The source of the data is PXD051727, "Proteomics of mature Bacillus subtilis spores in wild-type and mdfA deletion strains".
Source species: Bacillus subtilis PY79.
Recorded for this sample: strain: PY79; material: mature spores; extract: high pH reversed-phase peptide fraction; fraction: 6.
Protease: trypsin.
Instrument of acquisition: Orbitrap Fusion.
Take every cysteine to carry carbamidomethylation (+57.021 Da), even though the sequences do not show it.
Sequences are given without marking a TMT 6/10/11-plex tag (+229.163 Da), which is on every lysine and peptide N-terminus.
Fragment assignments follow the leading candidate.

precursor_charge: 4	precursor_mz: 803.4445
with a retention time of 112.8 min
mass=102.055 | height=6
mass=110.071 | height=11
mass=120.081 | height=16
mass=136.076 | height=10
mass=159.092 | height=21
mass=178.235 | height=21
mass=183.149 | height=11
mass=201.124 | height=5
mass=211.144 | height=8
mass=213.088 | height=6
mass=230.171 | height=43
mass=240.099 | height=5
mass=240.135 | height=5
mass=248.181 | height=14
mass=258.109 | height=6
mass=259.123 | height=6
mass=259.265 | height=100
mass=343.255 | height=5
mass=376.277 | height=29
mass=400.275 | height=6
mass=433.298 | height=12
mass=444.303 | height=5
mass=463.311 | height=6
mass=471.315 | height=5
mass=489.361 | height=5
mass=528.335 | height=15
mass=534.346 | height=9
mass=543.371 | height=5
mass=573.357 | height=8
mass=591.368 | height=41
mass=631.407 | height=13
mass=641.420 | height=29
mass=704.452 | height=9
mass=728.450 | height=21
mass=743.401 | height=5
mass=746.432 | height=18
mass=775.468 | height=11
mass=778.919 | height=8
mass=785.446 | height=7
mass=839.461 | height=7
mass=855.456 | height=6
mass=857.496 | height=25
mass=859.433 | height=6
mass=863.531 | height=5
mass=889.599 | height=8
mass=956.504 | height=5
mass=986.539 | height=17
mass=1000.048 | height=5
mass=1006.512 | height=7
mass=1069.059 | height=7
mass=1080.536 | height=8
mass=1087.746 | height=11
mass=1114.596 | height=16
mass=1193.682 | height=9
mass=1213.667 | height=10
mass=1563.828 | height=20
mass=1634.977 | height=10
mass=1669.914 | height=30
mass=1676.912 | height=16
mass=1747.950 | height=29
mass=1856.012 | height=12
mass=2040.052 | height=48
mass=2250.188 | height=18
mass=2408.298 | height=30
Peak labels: {"y1 +K": 376.28, "y2 +G": 433.30, "y3 +T": 534.35, "y4 +G": 591.37, "y5 +I": 704.45, "y11(2+)": 743.40, "y12(2+) +A": 778.92, "y13 +I": 1669.91, "y15 +SV": 1856.01, "b2 +GL": 400.28, "b3 +A": 471.32, "b4 +G": 528.34, "b5 +L": 641.42, "b6 +S": 728.45, "b7 +E": 857.50, "b8 +E": 986.54, "b9 +Q": 1114.60, "b10 +V": 1213.67, "b18": 2040.05, "b20 +PI": 2250.19, "y4-H2O": 573.36, "internal PI-CO": 183.15, "internal LS": 201.12, "internal PI": 211.14, "internal EQ-H2O": 240.10, "internal EQ": 258.11, "imm. E": 102.06, "imm. Y": 136.08, "imm. W": 159.09, "cleaved tag": 230.17}
ID: GLAGLSEEQVAASVIAYEPIWAIGTGK and a sodium ion in place of a proton (+21.982 Da), position not fixed by the fragments, probable
Measured neutral mass: 3209.749 Da